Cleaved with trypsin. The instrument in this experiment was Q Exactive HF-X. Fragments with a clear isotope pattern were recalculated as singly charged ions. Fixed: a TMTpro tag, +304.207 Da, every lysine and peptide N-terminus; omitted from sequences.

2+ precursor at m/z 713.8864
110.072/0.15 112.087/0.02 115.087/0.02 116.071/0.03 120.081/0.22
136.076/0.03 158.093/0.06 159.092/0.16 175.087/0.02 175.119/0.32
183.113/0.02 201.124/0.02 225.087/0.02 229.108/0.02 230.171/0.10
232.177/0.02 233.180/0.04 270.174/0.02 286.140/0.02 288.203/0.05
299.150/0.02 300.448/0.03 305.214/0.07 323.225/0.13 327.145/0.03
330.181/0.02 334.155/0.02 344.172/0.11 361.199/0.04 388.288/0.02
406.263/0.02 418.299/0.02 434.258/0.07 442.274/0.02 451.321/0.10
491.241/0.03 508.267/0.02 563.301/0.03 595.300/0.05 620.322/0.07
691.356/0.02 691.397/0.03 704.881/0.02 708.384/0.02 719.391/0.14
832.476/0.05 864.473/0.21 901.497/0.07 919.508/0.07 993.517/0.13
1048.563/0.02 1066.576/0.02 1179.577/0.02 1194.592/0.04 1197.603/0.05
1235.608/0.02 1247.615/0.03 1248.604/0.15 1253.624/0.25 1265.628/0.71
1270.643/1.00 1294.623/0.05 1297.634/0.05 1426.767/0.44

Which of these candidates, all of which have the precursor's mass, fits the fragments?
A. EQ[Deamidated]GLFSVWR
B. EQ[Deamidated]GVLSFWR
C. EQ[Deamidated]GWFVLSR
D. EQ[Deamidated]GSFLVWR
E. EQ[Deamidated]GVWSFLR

B; EQ[Deamidated]GVLSFWR. The counts of b and y ions that match are 8 for A, 14 for B, 6 for C, 8 for D and 9 for E.

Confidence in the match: 0.99
Matched peaks: 1426.767 is prec, 175.119 is y1, 120.081 is immonium F, 864.473 is y7, 159.092 is immonium W, 719.391 is b4, 993.517 is y8, 344.172 is y2-NH3, 305.214 is cleaved tag, 919.508 is b6, 620.322 is b3, 901.497 is b6-H2O, 434.258 is b1, 158.093 is y1-NH3, 832.476 is b5, 595.300 is y4, 361.199 is y2, 691.397 is a4, 563.301 is b2, 491.241 is y3-NH3, 708.384 is y5, 112.087 is immonium R-NH3, 286.140 is Q[Deamidated]GV internal, 508.267 is y3, 1066.576 is b7, 1048.563 is b7-H2O, 406.263 is a1, 691.356 is y5-NH3, 704.881 is prec-H2O++